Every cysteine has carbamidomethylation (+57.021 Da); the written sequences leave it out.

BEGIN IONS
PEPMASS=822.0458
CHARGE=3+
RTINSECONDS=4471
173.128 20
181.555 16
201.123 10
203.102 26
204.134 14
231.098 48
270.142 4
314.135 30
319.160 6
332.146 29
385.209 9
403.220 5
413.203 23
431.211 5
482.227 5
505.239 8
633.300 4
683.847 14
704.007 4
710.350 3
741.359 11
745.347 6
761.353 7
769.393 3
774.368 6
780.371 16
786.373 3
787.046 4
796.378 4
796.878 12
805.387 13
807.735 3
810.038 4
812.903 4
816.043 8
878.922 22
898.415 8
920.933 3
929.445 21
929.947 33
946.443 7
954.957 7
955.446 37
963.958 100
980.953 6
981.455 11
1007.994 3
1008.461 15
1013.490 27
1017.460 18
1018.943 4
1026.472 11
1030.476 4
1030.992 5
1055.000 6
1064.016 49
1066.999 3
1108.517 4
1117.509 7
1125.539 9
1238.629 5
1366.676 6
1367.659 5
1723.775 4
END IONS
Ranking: unidentified
Neutral mass: 2463.116 Da

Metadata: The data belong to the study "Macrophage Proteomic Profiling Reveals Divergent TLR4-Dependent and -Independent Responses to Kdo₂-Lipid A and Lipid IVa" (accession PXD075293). Biological source: Mus musculus. Conditions of this sample: strain: immortalized bone-marrow-derived macrophages (iBMDM); material: cells; genotype: wild type; treatment: Pam3CSK4 priming then transfected Kdo2-lipid A (double stimulation); time: 6 h priming then 24 h transfection. The protease used was trypsin. The instrument in this experiment was LTQ Orbitrap Elite; ions were fragmented by HCD.